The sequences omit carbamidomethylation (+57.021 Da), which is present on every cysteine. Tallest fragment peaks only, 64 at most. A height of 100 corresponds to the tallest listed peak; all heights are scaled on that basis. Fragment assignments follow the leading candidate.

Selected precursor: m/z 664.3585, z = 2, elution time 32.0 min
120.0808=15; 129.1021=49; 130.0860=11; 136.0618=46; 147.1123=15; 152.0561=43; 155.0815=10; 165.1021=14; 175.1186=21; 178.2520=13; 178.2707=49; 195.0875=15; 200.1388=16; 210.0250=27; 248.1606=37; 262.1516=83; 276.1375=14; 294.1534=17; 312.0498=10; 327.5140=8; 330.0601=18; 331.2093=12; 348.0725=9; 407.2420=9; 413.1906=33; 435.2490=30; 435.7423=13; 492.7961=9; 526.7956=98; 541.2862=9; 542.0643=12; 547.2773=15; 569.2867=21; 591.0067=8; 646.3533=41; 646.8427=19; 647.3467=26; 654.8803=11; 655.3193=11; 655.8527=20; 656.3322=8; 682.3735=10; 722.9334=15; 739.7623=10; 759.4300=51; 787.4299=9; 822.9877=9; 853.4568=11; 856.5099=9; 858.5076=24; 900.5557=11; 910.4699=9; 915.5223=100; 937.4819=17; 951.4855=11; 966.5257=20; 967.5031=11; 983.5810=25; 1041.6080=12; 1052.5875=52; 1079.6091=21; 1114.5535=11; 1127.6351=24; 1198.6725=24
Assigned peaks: 175.12 y1 | 262.15 y2 | 547.28 y5 | 646.35 y6 | 759.43 y7 | 858.51 y8 | 915.52 y9 | 1052.59 y10 | 526.80 y10++ | 276.14 b2 | 413.19 b3 | 569.29 b5 | 682.37 b6 | 541.29 a5 | 655.85 parent-NH3++ | 195.09 HG internal | 407.24 HGVI internal | 120.08 imm(F)
Sequence: FQHGVIVAVDSR - 0.99
Chemical formula: C59H94N18O17; Explained intensity: 44%; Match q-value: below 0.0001; From protein: Proteasome subunit beta type-8 (Psmb8, P28063); Species: Mus musculus; Measured neutral mass: 1326.702 Da

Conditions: The sample under study is from Mus musculus. Conditions of this sample: material: liver; time: adult; extract: 80S ribosome (monosome) proteins. Protease: trypsin. Spectra from Orbitrap Fusion Lumos, fragmentation method HCD.